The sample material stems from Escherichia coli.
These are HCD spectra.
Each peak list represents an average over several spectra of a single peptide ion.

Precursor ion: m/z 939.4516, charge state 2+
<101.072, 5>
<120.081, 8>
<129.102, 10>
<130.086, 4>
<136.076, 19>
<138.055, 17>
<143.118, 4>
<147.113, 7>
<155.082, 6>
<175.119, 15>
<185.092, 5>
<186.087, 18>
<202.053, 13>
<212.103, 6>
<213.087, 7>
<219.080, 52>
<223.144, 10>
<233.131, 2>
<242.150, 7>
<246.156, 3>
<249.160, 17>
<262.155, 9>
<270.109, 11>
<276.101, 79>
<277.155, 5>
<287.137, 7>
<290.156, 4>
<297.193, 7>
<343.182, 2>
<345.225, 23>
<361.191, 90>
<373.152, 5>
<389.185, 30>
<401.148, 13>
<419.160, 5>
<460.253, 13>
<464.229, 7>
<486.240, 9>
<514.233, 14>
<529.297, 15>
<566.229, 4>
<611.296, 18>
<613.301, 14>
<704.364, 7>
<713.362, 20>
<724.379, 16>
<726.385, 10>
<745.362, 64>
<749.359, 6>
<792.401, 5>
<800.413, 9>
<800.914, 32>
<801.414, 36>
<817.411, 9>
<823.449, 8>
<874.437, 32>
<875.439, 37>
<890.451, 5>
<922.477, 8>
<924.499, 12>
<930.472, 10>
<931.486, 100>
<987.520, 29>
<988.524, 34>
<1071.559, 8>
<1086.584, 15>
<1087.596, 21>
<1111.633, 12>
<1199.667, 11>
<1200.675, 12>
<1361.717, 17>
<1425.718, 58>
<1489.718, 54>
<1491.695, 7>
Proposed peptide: AM(+15.99)GIPSSM(+15.99)FTVIFAM(+15.99)AR, very strong
Elemental formula: C82H132N20O24S3 | Protein: Citrate synthase (gltA, P0ABH7) | Position in protein: 372-388 | Protein's organism: Escherichia coli
Ions assigned: a4+ (361.19), b3+ (276.10), y13++ (745.36), y13-CH4SO+ (1425.72), y13+ (1489.72), b2+ (219.08), b4+ (389.19), y13-CH4SO++ (713.36), y5+ (611.30), y6+ (724.38), y1+ (175.12), y8+ (924.50), b5+ (486.24), y9+ (1071.56), immonium F (120.08), y7+ (823.45), y4+ (464.23), b3-CH4SO+ (212.10), b2-CH4SO+ (155.08), int. PSSM(+15.99) (419.16), int. PSSM(+15.99)F (566.23), y2+ (246.16)